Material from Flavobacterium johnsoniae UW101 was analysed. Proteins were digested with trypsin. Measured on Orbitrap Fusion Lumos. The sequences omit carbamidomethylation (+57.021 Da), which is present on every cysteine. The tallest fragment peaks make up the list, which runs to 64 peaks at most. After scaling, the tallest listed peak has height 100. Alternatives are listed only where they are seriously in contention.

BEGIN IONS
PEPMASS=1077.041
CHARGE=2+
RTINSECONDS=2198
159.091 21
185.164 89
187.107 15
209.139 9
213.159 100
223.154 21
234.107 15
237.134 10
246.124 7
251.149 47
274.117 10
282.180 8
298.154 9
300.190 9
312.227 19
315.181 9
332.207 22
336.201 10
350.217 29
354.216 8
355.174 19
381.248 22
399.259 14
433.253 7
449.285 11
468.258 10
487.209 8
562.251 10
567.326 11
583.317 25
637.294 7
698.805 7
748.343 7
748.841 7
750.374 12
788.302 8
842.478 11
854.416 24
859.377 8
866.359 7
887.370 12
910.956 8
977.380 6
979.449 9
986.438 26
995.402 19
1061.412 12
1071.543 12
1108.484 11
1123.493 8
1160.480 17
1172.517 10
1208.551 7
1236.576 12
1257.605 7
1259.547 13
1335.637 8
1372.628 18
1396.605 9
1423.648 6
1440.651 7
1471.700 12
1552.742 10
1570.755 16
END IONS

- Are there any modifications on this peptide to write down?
  Modifications to report: none.

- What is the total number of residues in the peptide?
  Peptide length = 19 residues.

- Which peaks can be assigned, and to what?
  {"y2 +TN": 234.107, "y5 +HLV": 583.317, "y13": 1440.651, "b2 +VI": 213.159, "b3 +V": 312.227, "b4 +S": 399.259, "b7 +WKE": 842.478, "b9 +ND": 1071.543, "b11 +GE": 1257.605, "b12 +D": 1372.628, "b13 +V": 1471.700, "b14 +V": 1570.755, "b15²⁺ +H": 854.416, "b16²⁺ +L": 910.956, "b4-H2O": 381.248, "b5-H2O": 567.326, "a2": 185.164, "internal-VS": 187.107, "internal-VH-CO": 209.139, "internal-HL-CO": 223.154, "internal-VH": 237.134, "internal-SW-CO": 246.124, "internal-HL": 251.149, "internal-SW": 274.117, "internal-IVS-H2O": 282.180, "internal-IVS": 300.190, "internal-WK": 315.181, "internal-VVH": 336.201, "internal-VHL": 350.217, "internal-VVHL": 449.285, "internal-KEND": 487.209, "Imm-W": 159.091}

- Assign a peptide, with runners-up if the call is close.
  VIVSWKENDGEDVVHLVTN
Est. probability: 99%

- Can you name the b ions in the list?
  b2, b3, b4, b7, b9, b11, b12, b13, b14, b15 and b16.